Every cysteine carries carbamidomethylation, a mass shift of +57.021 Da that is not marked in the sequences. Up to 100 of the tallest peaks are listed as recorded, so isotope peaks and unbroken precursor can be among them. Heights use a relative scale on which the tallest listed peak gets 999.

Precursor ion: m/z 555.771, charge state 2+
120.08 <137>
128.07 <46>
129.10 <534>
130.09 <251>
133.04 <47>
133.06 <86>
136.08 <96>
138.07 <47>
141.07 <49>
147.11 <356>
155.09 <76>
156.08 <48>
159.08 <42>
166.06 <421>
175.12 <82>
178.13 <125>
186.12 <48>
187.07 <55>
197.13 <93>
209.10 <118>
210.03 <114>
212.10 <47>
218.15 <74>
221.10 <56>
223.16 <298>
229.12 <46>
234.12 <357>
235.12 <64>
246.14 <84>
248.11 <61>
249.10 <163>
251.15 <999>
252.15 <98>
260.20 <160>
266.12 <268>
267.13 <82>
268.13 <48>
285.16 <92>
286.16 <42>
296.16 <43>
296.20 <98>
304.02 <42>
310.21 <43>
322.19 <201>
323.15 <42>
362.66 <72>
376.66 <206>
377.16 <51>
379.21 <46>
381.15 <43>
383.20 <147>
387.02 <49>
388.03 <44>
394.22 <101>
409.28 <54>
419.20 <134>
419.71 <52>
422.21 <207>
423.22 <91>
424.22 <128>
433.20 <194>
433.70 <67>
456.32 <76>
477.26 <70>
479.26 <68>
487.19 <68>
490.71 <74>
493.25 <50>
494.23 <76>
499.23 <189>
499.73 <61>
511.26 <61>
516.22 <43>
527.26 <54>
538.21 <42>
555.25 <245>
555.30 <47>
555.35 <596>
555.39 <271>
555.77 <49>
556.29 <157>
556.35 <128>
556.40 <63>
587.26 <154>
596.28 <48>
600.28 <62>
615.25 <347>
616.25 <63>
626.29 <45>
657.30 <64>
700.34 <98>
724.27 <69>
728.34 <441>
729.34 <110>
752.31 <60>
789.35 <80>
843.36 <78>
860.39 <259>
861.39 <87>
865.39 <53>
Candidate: LHAYDQHLN
Conf.: secure
Modified residues: none | Molecular formula: C49H71N15O15 | Cleavages seen: 8 of 8 | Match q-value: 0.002 | From protein: U6 snRNA-associated Sm-like protein LSm3 (LSM3, P62310) | Position in protein: 43-51 | Precursor neutral mass: 1109.527 Da
Annotation: 133.06 y1, 246.14 y2, 383.20 y3, 511.26 y4, 626.29 y5, 789.35 y6, 860.39 y7, 499.23 y8++, 251.15 b2, 322.19 b3, 600.28 b5, 728.34 b6, 865.39 b7, 433.20 b7++, 229.12 y2-NH3, 493.25 y4-H2O, 494.23 y4-NH3, 843.36 y7-NH3, 490.71 y8-NH3++, 234.12 b4-H2O++, 223.16 a2, 700.34 a6, 555.77 p++, 379.21 internal QHL, 381.15 internal DQH, 487.19 internal HAYD, 136.08 imm. Y, 252.15 b2 M+1, 433.70 b7++ M+1, 499.73 y8++ M+1, 729.34 b6 M+1, 861.39 y7 M+1

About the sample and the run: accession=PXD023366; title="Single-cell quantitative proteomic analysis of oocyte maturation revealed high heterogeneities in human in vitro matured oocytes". The sample under study is from Homo sapiens. Digest: trypsin. Spectra were acquired by HCD fragmentation; the instrument was Q Exactive HF.